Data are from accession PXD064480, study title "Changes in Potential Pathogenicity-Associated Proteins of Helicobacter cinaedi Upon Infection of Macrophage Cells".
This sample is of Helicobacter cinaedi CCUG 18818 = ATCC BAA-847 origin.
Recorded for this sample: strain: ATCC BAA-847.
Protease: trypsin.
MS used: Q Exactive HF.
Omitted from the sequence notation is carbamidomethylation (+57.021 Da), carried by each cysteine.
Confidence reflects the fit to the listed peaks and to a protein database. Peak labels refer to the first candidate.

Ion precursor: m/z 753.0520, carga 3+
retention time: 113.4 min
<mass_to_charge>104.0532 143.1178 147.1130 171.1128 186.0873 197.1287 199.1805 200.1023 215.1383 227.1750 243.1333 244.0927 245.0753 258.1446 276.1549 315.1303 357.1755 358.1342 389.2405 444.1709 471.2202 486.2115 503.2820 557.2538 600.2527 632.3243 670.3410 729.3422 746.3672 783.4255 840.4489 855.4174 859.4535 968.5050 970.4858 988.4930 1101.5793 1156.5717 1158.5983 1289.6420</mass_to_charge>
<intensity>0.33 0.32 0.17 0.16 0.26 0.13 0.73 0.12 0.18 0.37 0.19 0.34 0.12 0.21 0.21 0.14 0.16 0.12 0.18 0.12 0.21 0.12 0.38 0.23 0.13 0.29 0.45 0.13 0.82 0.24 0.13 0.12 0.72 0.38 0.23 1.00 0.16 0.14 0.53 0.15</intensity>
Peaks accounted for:
mz,ion
988.49,y8
746.37,y6
199.18,a2
859.45,y7
1158.60,y10
670.34,b6
968.51,b9
503.28,y4
227.18,b2
244.09,internal QD
104.05,immonium M
143.12,internal LG-CO
632.32,y5
186.09,internal GQ
783.43,b7
970.49,y8-H2O
276.15,y2
258.14,y2-H2O
471.22,internal INEN
243.13,internal EL
215.14,internal EL-CO
389.24,y3
147.11,y1
171.11,internal LG
1101.58,y9
357.18,internal EIN
1289.64,y11
1156.57,b11
315.13,internal AQD
729.34,y6-NH3
840.45,b8
200.10,internal AQ
245.08,internal DE
444.17,internal AQDE
358.13,internal NEN
Top candidate: IIAQDELGQMGIEINENIEK (99%)
PTMs: none
Calculated monoisotopic mass: 2256.1308 Da
Error: +1.5 ppm
Intensity explained: 93%
Stretches of unproven order: A3-E6